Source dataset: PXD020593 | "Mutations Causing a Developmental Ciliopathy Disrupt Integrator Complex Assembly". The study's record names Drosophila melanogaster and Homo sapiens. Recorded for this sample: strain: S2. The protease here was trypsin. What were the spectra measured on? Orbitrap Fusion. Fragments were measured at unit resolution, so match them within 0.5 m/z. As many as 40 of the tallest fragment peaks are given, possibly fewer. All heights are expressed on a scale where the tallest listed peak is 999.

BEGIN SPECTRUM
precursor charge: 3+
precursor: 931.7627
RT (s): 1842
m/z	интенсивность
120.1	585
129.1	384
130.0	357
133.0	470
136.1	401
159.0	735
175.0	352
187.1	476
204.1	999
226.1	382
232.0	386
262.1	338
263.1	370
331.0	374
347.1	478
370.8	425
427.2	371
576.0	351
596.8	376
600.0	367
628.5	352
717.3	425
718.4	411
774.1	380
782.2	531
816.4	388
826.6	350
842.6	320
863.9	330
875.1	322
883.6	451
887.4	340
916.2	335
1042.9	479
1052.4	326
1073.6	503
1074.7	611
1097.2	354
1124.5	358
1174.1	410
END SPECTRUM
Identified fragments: 204.1 (a2), 159.0 (immonium W), 120.1 (immonium F), 1073.6 (y18^2), 347.1 (b3), 133.0 (a1), 717.3 (y7), 816.4 (y8), 232.0 (b2), 774.1 (y14^2), 175.0 (y1), 916.2 (b15^2), 842.6 (y15^2)
Peptide: C(cam)ADTTVFEWHPNGEWFVTATTAPR
ID confidence: 90%
Formula: C126H177N33O38S
Monoisotopic mass: 2792.2653 Da
Precursor mass error: +0.3 ppm
Explained intensity: 37%
Bond coverage: 9 of 23
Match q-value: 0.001
Protein: Eukaryotic translation initiation factor 2A (eIF2A, Q9VNX8)
Residues: 373-396
Neutral mass: 2792.266 Da
Residues whose order the peaks leave open: C1-A2, T4-V6, F7-W9, P11-W15, T18-P23